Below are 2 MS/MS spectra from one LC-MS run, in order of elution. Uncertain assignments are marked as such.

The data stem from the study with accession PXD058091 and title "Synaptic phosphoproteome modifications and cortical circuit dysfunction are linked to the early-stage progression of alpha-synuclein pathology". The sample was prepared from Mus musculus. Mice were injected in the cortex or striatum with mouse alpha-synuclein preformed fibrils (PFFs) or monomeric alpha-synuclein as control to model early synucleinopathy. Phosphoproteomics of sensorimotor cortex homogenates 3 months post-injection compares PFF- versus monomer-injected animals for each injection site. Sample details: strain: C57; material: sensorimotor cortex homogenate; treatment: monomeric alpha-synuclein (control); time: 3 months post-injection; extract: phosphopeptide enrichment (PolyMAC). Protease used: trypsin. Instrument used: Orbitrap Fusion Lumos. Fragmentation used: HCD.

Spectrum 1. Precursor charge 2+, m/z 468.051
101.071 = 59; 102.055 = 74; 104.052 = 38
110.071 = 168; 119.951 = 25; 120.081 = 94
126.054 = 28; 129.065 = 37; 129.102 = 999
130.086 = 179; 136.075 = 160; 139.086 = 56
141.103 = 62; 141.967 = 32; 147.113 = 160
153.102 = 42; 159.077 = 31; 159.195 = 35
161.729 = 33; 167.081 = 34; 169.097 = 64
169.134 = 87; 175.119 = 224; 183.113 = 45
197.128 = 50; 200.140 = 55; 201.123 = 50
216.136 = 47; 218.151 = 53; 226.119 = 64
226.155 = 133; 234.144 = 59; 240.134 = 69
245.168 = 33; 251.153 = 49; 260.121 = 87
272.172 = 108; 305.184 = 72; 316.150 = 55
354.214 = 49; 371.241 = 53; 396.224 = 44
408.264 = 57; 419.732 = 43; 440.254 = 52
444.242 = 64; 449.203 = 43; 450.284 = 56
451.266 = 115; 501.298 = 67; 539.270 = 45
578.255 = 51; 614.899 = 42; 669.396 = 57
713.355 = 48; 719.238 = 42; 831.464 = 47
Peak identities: no assignments
Top candidate: unidentified

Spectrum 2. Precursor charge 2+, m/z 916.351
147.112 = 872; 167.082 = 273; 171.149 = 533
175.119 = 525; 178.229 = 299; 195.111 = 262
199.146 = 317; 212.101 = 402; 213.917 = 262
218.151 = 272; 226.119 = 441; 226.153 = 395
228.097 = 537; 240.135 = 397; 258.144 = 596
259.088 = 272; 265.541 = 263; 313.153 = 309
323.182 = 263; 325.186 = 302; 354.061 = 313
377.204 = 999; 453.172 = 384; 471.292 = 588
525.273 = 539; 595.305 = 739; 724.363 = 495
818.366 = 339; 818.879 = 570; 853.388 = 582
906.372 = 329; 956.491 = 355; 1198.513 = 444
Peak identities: 147.112 y1 | 171.149 a2 | 199.146 b2 | 258.144 y2-H2O | 377.204 y3 | 595.305 y5 | 724.363 y6 | 853.388 y7 | 1198.513 y10
Top candidate: VVS(ph)S(ph)TSEEEEAFTEK 0.55; else VVS(ph)ST(ph)SEEEEAFTEK 0.20; else VVSS(ph)T(ph)SEEEEAFTEK 0.10; else VVSS(ph)TS(ph)EEEEAFTEK 0.05